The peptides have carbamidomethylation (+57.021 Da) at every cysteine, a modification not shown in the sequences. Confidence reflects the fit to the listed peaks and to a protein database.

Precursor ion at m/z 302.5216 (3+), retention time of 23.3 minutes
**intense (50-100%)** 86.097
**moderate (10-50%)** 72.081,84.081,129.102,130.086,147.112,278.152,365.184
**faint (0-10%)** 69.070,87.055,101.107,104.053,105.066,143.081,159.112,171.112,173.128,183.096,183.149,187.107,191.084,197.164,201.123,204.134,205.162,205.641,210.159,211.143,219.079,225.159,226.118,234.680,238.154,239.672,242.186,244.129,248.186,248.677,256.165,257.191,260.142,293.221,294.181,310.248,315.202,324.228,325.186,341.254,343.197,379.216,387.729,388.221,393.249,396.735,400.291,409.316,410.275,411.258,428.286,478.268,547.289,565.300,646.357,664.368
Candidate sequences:
  IKVSLSMK [99%]
PTMs: none; Chemical formula: C40H76N10O11S; Calculated monoisotopic mass: 904.5416 Da; Mass error: +1.5 ppm; Matched intensity: 81%; Cleavages seen: 7 of 7; Organism: Homo sapiens; Observed mass: 904.543 Da; Stretches of unproven order: none
Peak assignments: imm V (72.081), imm K-NH3 (84.081), imm L/I (86.097), imm K (101.107), imm M (104.053), y1-H2O (129.102), y1-NH3 (130.086), y1 (147.112), internal VS-CO (159.112), internal SL-CO (173.128), y3(2+) (183.096), internal VS (187.107), internal SM-CO (191.084), internal SL (201.123), b4-H2O(2+) (205.641), internal SM (219.079), b2-NH3 (225.159), b2 (242.186), y2-H2O (260.142), y2 (278.152), internal KVS (315.202), b3-NH3 (324.228), b3 (341.254), y3 (365.184), y7-H2O(2+) (387.729), y7-NH3(2+) (388.221), y7(2+) (396.735), a4 (400.291), b4-H2O (410.275), b4-NH3 (411.258), b4 (428.286), y4 (478.268), y5-H2O (547.289), y5 (565.300), y6-H2O (646.357), y6 (664.368)

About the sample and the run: Sampled organism(s): Homo sapiens. Sample conditions: strain: HEK293T; material: cells. Cleaved with trypsin. Tandem mass spectra were obtained by HCD.